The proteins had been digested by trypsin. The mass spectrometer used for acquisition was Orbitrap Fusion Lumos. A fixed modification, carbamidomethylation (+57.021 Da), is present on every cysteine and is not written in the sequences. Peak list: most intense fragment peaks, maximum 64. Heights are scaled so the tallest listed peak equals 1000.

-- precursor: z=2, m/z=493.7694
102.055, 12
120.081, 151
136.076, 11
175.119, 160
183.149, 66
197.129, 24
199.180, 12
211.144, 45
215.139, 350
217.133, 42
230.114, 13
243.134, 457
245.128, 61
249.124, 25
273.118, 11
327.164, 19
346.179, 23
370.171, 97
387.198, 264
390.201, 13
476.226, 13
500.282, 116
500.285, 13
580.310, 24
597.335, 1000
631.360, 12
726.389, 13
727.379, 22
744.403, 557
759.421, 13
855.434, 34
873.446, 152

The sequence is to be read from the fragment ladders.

Taking the precursor at m/z 493.7694 with its charge of 2+, we get a neutral mass of 985.524 Da.

y ladder as read from the C-terminus, with water plus a proton (19.018) as the base:
y1 175.119: +156.101 = R
y3 387.198: +212.079 = a mass that would fit D + P
y4 500.282: +113.084 = L/I
y5 597.335: +97.053 = P
y6 744.403: +147.068 = F
y7 873.446: +129.043 = E
Taking the last y ion from MH+ leaves 113.09 = L/I

Reading the b ions from the N-terminus, with a proton (1.007) as the start:
b2 243.134: +242.127 = a mass that would fit E + L/I, or K + N
b3 390.201: +147.067 = F

Sequence with mass gaps: LEFPL[212.079 Da]R. L = Leu or Ile.

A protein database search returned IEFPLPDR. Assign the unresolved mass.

PD accounts for the 212.079 gap (calc. 212.080).
Whole peptide: calculated 985.523 Da, measured 985.524.

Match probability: 0.99
Assigned peaks: E immonium at 102.06 | F immonium at 120.08 | y1 at 175.12 | internal-PL-CO at 183.15 | internal-PL at 211.14 | a2 at 215.14 | internal-FP-CO at 217.13 | b2 at 243.13 | internal-FP at 245.13 | y2-NH3 at 273.12 | y3-NH3 at 370.17 | y3 at 387.20 | b3 at 390.20 | y4 at 500.28 | y5-NH3 at 580.31 | y5 at 597.34 | y6-H2O at 726.39 | y6-NH3 at 727.38 | y6 at 744.40 | y7-H2O at 855.43 | y7 at 873.45